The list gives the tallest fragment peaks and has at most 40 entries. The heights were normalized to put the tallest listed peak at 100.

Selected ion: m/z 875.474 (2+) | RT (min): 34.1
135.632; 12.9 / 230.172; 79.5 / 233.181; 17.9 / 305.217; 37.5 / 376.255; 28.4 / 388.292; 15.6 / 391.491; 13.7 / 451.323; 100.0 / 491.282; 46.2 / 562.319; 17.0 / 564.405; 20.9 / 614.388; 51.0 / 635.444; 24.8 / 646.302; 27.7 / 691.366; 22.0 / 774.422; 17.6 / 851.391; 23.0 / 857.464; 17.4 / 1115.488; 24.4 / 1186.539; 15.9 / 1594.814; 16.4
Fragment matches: {"y1 +K[TMTpro]": 451.323, "y2 +L": 564.405, "y3 +A": 635.444, "b1 +[TMTpro]-A": 376.255, "b2 +D": 491.282, "b3 +A": 562.319, "b4 +E": 691.366, "b5 +C[Carbamidomethyl]": 851.391, "b7 +YT": 1115.488, "b8 +A": 1186.539, "whole tag": 305.217}
Ranking:
1. [TMTpro]-ADAEC[Carbamidomethyl]YTALK[TMTpro] - confident
Theoretical neutral mass: 1748.9264 Da
Explained intensity: 57%
Bond coverage: 8 of 9
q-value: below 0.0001
Taxon: Mus musculus
Neutral mass: 1748.933 Da
Stretches of unproven order: Y6-T7

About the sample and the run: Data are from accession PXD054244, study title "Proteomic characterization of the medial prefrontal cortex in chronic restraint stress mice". This one is from Mus musculus. The sample: material: medial prefrontal cortex. Proteins were subjected to digestion with trypsin. Mass spectrometer: Orbitrap Fusion Lumos.